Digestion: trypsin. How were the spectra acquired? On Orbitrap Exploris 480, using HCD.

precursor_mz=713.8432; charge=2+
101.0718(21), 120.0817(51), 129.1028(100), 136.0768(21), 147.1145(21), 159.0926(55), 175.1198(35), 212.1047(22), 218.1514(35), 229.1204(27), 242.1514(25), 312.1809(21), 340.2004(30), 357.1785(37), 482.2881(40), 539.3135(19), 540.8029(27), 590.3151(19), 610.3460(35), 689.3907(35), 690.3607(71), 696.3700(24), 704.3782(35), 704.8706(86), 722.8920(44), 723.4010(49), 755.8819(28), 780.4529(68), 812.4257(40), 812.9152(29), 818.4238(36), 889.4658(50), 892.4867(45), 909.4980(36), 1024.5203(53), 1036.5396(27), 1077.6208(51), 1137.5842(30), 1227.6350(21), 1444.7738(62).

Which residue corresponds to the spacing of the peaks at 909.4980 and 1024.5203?
The interval measures 115.0223 and matches aspartate (D), residue mass 115.0269.

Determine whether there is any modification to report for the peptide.
Modifications to report: none.

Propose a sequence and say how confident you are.
1) ESWDEGLQGIHR (99%)

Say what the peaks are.
101.0718 is Q immonium; 159.0926 is W immonium; 175.1198 is y1; 312.1809 is y2; 482.2881 is y4; 610.3460 is y5; 780.4529 is y7; 909.4980 is y8; 1024.5203 is y9

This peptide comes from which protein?
4-hydroxy-3-methylbut-2-enyl diphosphate reductase (ispH, A0A8S0WGN4), residues 313 to 324.